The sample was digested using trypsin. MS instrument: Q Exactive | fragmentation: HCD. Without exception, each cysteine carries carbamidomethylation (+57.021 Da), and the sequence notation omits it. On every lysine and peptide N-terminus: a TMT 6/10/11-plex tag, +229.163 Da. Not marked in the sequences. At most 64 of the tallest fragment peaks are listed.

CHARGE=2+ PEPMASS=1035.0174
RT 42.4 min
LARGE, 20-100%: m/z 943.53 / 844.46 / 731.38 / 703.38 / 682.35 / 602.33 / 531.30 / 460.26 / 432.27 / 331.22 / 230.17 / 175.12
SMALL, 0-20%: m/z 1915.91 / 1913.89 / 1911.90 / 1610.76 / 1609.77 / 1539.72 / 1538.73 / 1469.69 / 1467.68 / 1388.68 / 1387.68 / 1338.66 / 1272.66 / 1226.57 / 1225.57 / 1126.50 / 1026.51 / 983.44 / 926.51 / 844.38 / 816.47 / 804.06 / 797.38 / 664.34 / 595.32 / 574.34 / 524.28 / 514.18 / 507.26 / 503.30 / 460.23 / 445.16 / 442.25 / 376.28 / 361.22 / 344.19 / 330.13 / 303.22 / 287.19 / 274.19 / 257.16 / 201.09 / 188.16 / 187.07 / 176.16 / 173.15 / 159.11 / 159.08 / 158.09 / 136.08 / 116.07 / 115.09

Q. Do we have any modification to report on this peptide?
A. Yes; methylation on E8.

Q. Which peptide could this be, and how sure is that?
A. TEAAEIVE(me)GEDSAYSVR
Probability correct: 85%

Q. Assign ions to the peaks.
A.
b(5) 731.38
y(6) 682.35
b(2) 460.26
whole tag 230.17
b(3) 531.30
b(4) 602.33
b(6) 844.46
y(1) 175.12
b(1) 331.22
b(7) 943.53
a(5) 703.38
a(2) 432.27
a(1) 303.22
y(11) iso1 1226.57
a(3) 503.30
y(12) 1338.66
y(11) 1225.57
y(10) 1126.50
y(1)-17 158.09
Y immonium 136.08
y(9) 983.44
internal EA 201.09
internal E(me)GED 445.16
y(7) 797.38
y(15) iso1 1610.76
a(4) 574.34
prec-17^2 1026.51
internal E(me)GE 330.13
a(6) 816.47
y(6)-18 664.34
y(3) 361.22
b(2)-18 442.25
y(15) 1609.77
internal GE 187.07
y(14) 1538.73
y(5) 595.32
y(2)-17 257.16
y(4) 524.28
y(2) 274.19
b(11) 1387.68
y(3)-17 344.19
internal SA 159.08
y(4)-17 507.26
b(10) 1272.66

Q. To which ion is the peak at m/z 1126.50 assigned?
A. Peak at m/z 1126.50, assigned y(10): the last 10 residues (EGEDSAYSVR), charge 1+.

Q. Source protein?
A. Filamin-C (Flnc, Q8VHX6), residues 2262 to 2278.

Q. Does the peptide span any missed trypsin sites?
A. No missed cleavages.

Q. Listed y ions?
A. y1, y2, y3, y4, y5, y6, y7, y9, y10, y11, y12, y14 and y15.